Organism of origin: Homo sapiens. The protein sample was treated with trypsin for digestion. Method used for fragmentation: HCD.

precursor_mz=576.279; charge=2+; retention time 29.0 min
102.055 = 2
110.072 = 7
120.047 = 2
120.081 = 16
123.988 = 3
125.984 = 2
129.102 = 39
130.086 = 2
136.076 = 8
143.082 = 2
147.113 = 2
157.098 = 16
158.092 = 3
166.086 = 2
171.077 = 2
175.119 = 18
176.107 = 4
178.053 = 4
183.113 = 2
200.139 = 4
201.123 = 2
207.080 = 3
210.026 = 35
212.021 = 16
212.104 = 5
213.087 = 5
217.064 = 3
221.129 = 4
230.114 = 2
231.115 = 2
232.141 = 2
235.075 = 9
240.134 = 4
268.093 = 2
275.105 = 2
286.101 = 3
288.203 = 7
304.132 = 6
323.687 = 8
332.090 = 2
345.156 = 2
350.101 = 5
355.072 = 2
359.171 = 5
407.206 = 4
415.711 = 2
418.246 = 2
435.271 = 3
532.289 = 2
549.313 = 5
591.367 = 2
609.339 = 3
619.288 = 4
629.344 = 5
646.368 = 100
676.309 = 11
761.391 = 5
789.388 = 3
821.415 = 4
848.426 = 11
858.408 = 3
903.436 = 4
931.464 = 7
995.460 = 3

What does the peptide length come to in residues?
10 residues in total.

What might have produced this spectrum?
- GVM(+15.99)SDPNFLR [99%]

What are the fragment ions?
120.08 = Imm-F, 129.10 = a2, 157.10 = b2, 158.09 = y1-NH3, 175.12 = y1, 207.08 = int. M(+15.99)S-CO, 212.10 = int. PN, 213.09 = int. DP, 217.06 = int. M(+15.99)S-H2O, 235.08 = int. M(+15.99)S, 240.13 = b3-CH4SO, 288.20 = y2, 304.13 = b3, 323.69 = y5^2, 332.09 = int. M(+15.99)SD-H2O, 350.10 = int. M(+15.99)SD, 359.17 = int. PNF, 415.71 = y7-H2O^2, 418.25 = y3-NH3, 435.27 = y3, 532.29 = y4-NH3, 549.31 = y4, 629.34 = y5-NH3, 646.37 = y5, 761.39 = y6, 848.43 = y7, 931.46 = y8-CH4SO, 995.46 = y8
Likely interfering peptide: FTNIGPDTMR, charge 2, m/z 576.28; its peaks: 407.21 = y3, 619.29 = y5, 676.31 = y6, 789.39 = y7, 903.44 = y8